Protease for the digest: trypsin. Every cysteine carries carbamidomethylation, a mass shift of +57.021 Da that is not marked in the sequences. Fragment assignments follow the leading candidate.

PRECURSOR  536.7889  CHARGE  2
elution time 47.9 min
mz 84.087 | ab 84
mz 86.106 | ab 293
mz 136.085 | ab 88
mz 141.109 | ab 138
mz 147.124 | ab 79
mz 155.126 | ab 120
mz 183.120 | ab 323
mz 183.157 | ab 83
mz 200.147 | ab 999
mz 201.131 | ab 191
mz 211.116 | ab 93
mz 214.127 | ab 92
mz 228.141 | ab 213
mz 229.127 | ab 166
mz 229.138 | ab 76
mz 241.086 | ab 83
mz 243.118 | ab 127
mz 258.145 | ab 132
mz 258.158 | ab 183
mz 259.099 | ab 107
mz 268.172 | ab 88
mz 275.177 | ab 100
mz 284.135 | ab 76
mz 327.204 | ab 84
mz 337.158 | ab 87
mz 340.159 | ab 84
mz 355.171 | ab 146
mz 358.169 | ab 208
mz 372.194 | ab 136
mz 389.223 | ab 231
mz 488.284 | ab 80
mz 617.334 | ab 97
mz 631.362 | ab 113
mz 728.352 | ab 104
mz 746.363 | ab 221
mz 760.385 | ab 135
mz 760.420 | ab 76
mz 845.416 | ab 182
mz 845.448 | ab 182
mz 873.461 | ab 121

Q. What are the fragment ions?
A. y2 275.18; y3 389.22; y4 488.28; y5 617.33; y6 746.36; y7 845.45; b3 327.20; y2-NH3 258.15; y3-NH3 372.19; y6-H2O 728.35

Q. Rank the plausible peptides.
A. NLVEEVNQK
Conf.: very high, 99%

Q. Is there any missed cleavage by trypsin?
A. There are none.

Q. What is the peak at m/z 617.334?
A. Assignment for m/z 617.334: y5, i.e. the last 5 residues (EVNQK), charge 1+.